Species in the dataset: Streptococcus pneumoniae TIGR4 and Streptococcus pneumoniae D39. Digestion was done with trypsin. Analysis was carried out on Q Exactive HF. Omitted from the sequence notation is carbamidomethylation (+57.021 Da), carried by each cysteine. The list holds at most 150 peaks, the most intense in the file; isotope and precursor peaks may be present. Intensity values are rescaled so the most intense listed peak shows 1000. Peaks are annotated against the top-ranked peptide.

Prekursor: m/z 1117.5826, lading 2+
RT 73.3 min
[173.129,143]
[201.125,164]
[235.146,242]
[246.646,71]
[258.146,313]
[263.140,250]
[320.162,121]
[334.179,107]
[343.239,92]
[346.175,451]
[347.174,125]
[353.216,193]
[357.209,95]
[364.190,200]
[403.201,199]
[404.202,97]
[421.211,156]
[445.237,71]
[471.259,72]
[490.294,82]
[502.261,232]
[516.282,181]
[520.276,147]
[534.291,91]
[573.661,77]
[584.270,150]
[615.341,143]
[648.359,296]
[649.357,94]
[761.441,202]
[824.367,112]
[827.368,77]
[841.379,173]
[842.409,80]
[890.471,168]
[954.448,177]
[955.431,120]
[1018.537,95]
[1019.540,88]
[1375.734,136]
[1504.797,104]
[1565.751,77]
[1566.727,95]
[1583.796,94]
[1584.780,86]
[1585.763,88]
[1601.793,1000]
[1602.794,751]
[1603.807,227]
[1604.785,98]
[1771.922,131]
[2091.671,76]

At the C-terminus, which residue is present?
Lysine, i.e. K.

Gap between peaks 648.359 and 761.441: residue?
The difference is 113.082, which corresponds to leucine or isoleucine (L/I), residue mass 113.084.

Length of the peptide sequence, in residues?
21 residues in total.

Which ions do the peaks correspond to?
| m/z | ion |
|---|---|
| 490.294 | y4 |
| 648.359 | y6 |
| 761.441 | y7 |
| 890.471 | y8 |
| 1018.537 | y9 |
| 1375.734 | y13 |
| 1601.793 | y15 |
| 1771.922 | y17 |
| 263.140 | b2 |
| 364.190 | b3 |
| 520.276 | b5 |
| 258.146 | y2-H2O |
| 1583.796 | y15-H2O |
| 1584.780 | y15-NH3 |
| 346.175 | b3-H2O |
| 445.237 | b4-H2O |
| 502.261 | b5-H2O |
| 615.341 | b6-H2O |
| 235.146 | a2 |
| 173.129 | internal VT-CO |
| 201.125 | internal VT |
| 584.270 | internal PEGSNV |
| 649.357 | y6 isotope |
| 1019.540 | y9 isotope |
| 1602.794 | y15 isotope |
| 1603.807 | y15 2nd isotope |

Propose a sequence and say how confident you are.
YVTVGIPEGSNVQEIGTTLEK, 0.99